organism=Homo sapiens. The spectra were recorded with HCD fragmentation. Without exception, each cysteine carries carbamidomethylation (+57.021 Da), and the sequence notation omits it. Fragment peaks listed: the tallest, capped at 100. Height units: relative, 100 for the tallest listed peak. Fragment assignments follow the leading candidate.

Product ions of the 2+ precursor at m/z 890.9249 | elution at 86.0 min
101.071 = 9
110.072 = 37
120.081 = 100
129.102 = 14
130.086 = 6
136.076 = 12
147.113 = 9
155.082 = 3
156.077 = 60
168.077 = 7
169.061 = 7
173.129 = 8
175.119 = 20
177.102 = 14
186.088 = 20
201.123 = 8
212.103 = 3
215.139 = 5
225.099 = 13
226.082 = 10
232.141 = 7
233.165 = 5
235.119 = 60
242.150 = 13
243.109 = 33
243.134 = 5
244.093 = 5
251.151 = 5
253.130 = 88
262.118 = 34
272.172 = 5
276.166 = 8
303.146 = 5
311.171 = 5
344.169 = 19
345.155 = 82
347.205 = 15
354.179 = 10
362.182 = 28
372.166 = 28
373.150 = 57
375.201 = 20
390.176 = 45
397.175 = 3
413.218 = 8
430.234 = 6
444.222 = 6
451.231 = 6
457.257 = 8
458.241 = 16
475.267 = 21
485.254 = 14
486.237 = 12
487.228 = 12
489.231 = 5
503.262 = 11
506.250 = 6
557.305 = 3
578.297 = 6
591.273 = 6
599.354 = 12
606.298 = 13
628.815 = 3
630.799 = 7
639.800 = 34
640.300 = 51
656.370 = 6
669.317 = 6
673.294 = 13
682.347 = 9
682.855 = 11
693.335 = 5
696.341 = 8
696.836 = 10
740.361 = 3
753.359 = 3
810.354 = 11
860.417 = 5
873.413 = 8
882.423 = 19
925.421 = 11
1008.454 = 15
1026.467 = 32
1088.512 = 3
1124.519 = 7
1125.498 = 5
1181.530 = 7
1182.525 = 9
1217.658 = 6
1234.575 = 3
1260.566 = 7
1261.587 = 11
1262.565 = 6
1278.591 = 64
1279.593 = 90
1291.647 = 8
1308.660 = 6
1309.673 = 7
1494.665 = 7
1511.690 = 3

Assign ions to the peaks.
101.07 = a1+ | 110.07 = Imm-H | 120.08 = Imm-F | 155.08 = internal-PG | 156.08 = y1+ | 168.08 = b2-H2O+ | 169.06 = b2-NH3+ | 173.13 = internal-SL-CO | 186.09 = b2+ | 201.12 = internal-SL | 212.10 = internal-PGG | 225.10 = b3-H2O+ | 226.08 = b3-NH3+ | 235.12 = y2-H2O+ | 243.11 = b3+ | 251.15 = internal-LH | 253.13 = y2+ | 262.12 = internal-GGF | 354.18 = y3+ | 362.18 = a4+ | 372.17 = b4-H2O+ | 373.15 = b4-NH3+ | 375.20 = internal-GGFL | 390.18 = b4+ | 475.27 = a5+ | 485.25 = b5-H2O+ | 486.24 = b5-NH3+ | 503.26 = b5+ | 591.27 = y12++ | 630.80 = y13-H2O++ | 639.80 = y13++ | 640.30 = y13++ iso1 | 673.29 = y6+ | 696.34 = y14++ | 696.84 = y14++ iso1 | 810.35 = y7+ | 1124.52 = y11+ | 1181.53 = y12+ | 1182.53 = y12+ iso1 | 1278.59 = y13+ | 1279.59 = y13+ iso1 | 1511.69 = b16-NH3+

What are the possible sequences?
QGGFLPGGGSLHSTMTPH
Estimated confidence: almost certain
Other candidates: none found